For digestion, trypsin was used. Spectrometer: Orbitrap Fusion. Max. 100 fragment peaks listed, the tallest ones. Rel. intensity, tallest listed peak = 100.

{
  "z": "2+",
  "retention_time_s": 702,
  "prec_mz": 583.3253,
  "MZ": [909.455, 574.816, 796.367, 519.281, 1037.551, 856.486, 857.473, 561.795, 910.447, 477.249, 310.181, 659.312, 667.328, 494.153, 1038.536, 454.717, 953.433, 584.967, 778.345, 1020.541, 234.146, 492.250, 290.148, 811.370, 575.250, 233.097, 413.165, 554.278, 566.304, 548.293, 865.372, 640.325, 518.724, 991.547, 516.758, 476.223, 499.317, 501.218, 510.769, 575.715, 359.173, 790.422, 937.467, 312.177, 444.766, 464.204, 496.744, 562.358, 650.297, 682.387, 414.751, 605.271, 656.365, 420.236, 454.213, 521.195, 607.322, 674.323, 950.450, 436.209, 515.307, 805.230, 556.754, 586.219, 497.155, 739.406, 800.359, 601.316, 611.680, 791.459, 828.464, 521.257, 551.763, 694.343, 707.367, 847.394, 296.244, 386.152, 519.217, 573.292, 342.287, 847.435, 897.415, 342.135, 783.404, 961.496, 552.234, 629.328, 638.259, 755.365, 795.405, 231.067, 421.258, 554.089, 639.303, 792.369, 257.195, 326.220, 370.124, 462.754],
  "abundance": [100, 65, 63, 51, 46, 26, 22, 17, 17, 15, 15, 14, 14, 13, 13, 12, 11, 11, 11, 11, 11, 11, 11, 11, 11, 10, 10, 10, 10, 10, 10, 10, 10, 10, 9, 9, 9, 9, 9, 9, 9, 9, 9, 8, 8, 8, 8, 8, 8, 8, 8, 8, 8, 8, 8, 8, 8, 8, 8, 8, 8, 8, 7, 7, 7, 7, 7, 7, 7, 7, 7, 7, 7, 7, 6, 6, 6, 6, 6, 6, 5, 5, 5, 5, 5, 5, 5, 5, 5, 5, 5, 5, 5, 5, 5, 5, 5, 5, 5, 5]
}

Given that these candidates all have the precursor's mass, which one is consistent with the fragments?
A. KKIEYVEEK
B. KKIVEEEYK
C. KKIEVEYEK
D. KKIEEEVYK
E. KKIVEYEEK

D, peptide KKIEEEVYK. The matched b and y ions number 7 for A, 7 for B, 7 for C, 9 for D and 5 for E.

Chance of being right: 99%
Annotated peaks:
310.181 → y2
667.328 → y5
796.367 → y6
909.455 → y7
1037.551 → y8
519.281 → y8²⁺
257.195 → b2
499.317 → b4
856.486 → b7
521.257 → y4-NH3
650.297 → y5-NH3
1020.541 → y8-NH3
510.769 → y8-NH3²⁺
739.406 → b6-H2O
420.236 → b7-NH3²⁺
342.287 → a3
574.816 → parent-NH3²⁺
501.218 → IEEE internal